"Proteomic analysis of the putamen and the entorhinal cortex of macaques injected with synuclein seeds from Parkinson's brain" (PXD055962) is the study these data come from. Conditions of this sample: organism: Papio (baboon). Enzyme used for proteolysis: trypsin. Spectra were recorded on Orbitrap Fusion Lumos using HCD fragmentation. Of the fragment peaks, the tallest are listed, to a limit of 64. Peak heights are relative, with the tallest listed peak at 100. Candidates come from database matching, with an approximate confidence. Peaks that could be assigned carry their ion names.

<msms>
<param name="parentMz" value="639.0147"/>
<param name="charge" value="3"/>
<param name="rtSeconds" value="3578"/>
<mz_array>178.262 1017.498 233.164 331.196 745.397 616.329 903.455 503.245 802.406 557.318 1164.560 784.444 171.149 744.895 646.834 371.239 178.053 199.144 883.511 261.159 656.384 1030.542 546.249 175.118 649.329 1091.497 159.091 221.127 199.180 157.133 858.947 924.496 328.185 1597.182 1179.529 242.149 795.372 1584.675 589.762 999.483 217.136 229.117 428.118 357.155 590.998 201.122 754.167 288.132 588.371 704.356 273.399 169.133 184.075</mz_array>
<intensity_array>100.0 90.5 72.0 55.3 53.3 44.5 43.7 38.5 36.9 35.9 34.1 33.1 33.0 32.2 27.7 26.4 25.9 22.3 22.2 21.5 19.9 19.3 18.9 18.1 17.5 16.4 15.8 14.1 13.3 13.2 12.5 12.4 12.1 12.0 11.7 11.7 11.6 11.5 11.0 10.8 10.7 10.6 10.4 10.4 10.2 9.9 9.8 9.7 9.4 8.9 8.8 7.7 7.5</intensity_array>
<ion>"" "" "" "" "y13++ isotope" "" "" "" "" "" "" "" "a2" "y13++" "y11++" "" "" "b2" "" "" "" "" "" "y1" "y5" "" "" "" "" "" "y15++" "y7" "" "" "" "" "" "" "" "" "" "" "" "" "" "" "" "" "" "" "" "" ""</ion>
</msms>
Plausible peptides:
- VVVEPVGPVDFKPETFR: 0.90
PTMs: none; Formula: C90H139N21O25; Bonds covered: 6 of 16; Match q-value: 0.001; From protein: Large ribosomal subunit protein mL37 (MRPL37, A0A096N932); Order taken from the database: V3-E4, P5-V6, G7-D10, F11-K12, P13-F16
Looks chimeric with: IFNTWLGDPSK [z=2] - b2 261.159, y3 331.196, y5 503.245, y6 616.329, y7 802.406, y8 903.455, y9 1017.498, y10 1164.560